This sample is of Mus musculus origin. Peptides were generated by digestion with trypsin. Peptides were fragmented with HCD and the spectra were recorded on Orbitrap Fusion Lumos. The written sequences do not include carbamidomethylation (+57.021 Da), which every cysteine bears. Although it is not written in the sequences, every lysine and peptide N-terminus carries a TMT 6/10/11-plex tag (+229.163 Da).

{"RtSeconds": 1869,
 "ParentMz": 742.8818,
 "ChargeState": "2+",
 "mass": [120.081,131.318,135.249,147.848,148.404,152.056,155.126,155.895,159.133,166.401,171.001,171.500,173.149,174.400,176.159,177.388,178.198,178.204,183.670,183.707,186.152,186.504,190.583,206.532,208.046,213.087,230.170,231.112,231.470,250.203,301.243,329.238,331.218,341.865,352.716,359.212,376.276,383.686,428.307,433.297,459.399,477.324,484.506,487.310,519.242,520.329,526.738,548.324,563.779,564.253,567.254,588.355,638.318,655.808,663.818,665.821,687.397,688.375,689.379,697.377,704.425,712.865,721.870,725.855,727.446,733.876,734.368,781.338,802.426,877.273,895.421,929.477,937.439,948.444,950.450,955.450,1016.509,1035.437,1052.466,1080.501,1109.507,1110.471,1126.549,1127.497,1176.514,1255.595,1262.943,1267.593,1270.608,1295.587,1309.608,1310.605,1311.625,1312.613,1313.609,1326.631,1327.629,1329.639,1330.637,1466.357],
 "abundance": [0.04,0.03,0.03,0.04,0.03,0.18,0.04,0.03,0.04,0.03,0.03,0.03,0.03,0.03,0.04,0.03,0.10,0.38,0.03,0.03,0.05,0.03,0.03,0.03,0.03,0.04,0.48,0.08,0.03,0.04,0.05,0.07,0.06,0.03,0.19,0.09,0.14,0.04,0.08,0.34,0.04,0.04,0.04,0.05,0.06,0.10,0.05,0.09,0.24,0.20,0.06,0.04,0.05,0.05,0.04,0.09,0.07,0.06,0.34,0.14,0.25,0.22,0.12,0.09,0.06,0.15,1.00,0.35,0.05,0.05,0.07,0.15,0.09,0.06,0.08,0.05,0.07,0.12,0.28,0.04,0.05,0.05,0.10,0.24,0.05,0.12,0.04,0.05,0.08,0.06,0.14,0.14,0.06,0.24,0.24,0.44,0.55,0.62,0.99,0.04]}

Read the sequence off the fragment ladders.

The neutral mass of the precursor (m/z 742.8818, 2+) is 1483.749 Da.

Starting from water plus a proton (19.018), the y series reads from the C-terminus:
y1 376.276: +357.258 = K(+229.16)
y2 433.297: +57.021 = G
y3 548.324: +115.027 = D
y4 704.425: +156.101 = R
y? 1126.549: +422.124 = a gap, not read here
Last y ion to MH+: 358.21 = E with the terminal +229.16

b series from the N-terminal end, starting value H+ (1.007):
b1 359.212: +358.205 = E with the terminal +229.16
b2 519.242: +160.030 = C(+57.02)
b4 781.338: +262.096 = perhaps D + F, or M + M (order unknown)
b5 937.439: +156.101 = R
b6 1052.466: +115.027 = D
Gap from the last b ion to MH+ - H2O: 414.28 = perhaps G + K(+229.16) (order unknown)

That gives EC[262.096 Da]RDGK; these steps do not settle the rest.

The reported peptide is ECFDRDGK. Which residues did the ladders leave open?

262.096 = FD (calculated 262.095)
Whole peptide: calculated 1483.750 Da, measured 1483.749.

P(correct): 0.99
Annotated peaks: 376.28 y1 | 433.30 y2 | 548.32 y3 | 704.43 y4 | 352.72 y4^2 | 1126.55 y7 | 563.78 y7^2 | 359.21 b1 | 519.24 b2 | 781.34 b4 | 937.44 b5 | 1052.47 b6 | 526.74 b6^2 | 687.40 y4-NH3 | 802.43 y5-NH3 | 1035.44 b6-NH3 | 331.22 a1 | 638.32 a3 | 733.88 parent-H2O^2 | 734.37 parent-NH3^2 | 120.08 immonium F | 230.17 intact tag